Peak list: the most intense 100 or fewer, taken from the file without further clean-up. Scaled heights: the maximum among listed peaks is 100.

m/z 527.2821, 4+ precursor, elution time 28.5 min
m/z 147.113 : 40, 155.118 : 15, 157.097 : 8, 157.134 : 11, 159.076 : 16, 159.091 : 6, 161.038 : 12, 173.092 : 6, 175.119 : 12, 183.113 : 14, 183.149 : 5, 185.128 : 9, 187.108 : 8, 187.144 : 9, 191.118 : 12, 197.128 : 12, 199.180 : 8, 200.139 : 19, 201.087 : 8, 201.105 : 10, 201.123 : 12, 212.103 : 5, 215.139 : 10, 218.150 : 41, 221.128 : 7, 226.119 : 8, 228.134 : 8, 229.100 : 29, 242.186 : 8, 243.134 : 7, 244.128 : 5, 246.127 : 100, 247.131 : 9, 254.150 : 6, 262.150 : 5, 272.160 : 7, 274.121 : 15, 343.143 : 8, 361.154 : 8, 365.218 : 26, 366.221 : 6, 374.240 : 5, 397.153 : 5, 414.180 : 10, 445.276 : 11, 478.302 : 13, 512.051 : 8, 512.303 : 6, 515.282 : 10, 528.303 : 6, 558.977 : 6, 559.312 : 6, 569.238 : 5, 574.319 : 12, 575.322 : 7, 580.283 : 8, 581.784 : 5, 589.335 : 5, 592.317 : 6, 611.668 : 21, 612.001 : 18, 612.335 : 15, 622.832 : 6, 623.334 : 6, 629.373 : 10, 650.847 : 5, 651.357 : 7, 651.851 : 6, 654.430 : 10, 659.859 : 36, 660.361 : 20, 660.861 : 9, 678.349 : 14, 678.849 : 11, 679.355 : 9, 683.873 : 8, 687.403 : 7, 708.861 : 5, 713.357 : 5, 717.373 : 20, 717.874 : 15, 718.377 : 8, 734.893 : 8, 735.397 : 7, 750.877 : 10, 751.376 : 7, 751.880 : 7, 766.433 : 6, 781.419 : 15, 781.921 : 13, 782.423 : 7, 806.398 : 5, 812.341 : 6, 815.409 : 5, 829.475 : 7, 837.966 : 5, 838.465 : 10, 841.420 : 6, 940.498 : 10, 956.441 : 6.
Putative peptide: C(cam)LSALKDQRVEAEQLFAK
ID confidence: secure
Not ruled out: n/a
Modifications: carbamidomethylation on C1; Calculated mass: 2105.0939 Da; Explained intensity: 58%; Taxon: Aliivibrio salmonicida; Neutral mass: 2105.099 Da; Residues the ladder does not order: C1-L2, Q8-E13
Fragment annotation:
y1: 147.113
y2: 218.150
y3: 365.218
y3++: 183.113
y4: 478.302
y11++: 659.859
y12++: 717.373
y13++: 781.419
y14++: 837.966
y14+++: 558.977
y16+++: 611.668
b2: 274.121
b3: 361.154
b13++: 750.877
y2-H2O: 200.139
y2-NH3: 201.123
y5-NH3: 589.335
y12-NH3++: 708.861
b3-H2O: 343.143
b4-H2O: 414.180
b14-NH3++: 806.398
a2: 246.127
int AL-CO: 157.134
int EA-CO: 173.092
int AL: 185.128
int EA: 201.087
int LK: 242.186
int KD: 244.128
int LSA-H2O: 254.150
int LSA: 272.160
a2 isotope: 247.131
y3 isotope: 366.221
y14+++ isotope: 559.312
y16+++ isotope: 612.001
y16+++ 2nd isotope: 612.335
y11++ isotope: 660.361
y11++ 2nd isotope: 660.861
y12++ isotope: 717.874
y12++ 2nd isotope: 718.377
b13++ isotope: 751.376
b13++ 2nd isotope: 751.880
y13++ isotope: 781.921
y13++ 2nd isotope: 782.423
y14++ isotope: 838.465
Probable co-eluting peptide: GTAEDKFAALEAAGVK, charge 3, m/z 526.61; its peaks: b2 159.076, y4 374.240, y5 445.276, y6 574.319, y7 687.403, y9 829.475

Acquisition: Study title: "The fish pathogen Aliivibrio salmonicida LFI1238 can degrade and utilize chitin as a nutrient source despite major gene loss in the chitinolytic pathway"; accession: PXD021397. Sample: Aliivibrio salmonicida LFI1238. Digestion protease: trypsin. Setup: Q Exactive, HCD.